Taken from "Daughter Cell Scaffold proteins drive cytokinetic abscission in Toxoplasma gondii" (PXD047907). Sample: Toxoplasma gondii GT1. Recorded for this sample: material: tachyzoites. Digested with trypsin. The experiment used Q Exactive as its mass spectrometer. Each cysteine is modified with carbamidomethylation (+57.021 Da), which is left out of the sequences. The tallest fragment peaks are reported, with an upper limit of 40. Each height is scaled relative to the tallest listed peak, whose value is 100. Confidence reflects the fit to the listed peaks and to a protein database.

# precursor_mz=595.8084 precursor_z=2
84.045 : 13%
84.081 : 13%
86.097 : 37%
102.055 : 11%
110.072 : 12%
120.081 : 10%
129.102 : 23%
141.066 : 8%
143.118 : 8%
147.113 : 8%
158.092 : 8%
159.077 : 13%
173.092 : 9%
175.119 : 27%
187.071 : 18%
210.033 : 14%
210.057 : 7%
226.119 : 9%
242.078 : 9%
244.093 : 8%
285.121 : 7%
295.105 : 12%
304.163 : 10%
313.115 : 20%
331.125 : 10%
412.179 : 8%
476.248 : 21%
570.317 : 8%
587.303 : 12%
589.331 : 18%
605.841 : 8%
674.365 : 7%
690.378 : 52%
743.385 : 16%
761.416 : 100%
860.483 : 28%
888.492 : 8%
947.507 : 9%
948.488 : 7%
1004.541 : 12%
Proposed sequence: ADGSVATLTAER (99%)
Molecular formula: C48H83N15O20
Species: Toxoplasma gondii
Order taken from the database: A1-D2, T9-A10
Labelled peaks:
84.05,imm(E-H2O)
86.10,imm(L/I)
102.06,imm(E)
158.09,y1-NH3
159.08,a2
173.09,AT internal
175.12,y1
187.07,b2
244.09,b3
304.16,y2
313.12,b4-H2O
331.13,b4
412.18,b5-H2O
476.25,y4
589.33,y5
690.38,y6
761.42,y7
860.48,y8
1004.54,y10